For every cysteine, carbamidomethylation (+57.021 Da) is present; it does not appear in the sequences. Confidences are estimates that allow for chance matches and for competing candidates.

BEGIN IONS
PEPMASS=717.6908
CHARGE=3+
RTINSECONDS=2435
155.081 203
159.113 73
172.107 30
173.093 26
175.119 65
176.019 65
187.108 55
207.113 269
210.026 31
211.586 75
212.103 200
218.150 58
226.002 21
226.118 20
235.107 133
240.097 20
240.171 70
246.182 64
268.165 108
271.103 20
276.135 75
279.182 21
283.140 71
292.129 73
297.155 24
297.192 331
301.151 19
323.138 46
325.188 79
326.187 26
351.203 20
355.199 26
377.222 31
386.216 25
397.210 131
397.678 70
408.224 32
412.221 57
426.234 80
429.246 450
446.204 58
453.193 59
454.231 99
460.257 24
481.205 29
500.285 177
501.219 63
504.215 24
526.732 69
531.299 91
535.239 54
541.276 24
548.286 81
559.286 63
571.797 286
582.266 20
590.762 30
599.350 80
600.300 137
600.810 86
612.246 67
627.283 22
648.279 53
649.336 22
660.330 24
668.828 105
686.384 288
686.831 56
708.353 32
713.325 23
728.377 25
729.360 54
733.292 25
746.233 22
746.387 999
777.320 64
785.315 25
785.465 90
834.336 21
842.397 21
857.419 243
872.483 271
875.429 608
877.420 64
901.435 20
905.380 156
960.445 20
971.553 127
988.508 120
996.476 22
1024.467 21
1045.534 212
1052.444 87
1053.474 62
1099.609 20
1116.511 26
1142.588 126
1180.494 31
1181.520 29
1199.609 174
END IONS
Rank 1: ATGRN(deam)M(ox)EQFQVSVSVAPNAK
Reliability: 98%
Theoretical neutral mass: 2150.0426 Da | Error: +3.7 ppm | Matched intensity: 31% | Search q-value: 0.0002 | Precursor neutral mass: 2150.051 Da | Order not fixed by the main ion series: A1-T2, G3-R4, N5-M6, P17-N18, A19-K20
Fragment matches:
y2 218.150
y4 429.246
y5 500.285
y6 599.350
y7 686.384
y8 785.465
y9 872.483
y10 971.553
y11 1099.609
y18^3+ 660.330
b2 173.093
b4 386.216
b6 648.279
b7 777.320
b8 905.380
b8^2+ 453.193
b9 1052.444
b9^2+ 526.732
b10 1180.494
b10^2+ 590.762
y4-17 412.221
b2-18 155.081
b3-18 212.103
b7-64 713.325
b10-64 1116.511
b17-18^2+ 901.435
int. VAP 268.165
int. APN 283.140
int. SVAP 355.199

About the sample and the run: The sample originates from Homo sapiens. Experimental condition: material: aortic valve leaflet; extract: 4 M guanidine hydrochloride extract (core matrisome), deglycosylated. Peptides were produced with trypsin as the protease. Spectra were recorded on Q Exactive HF using HCD fragmentation.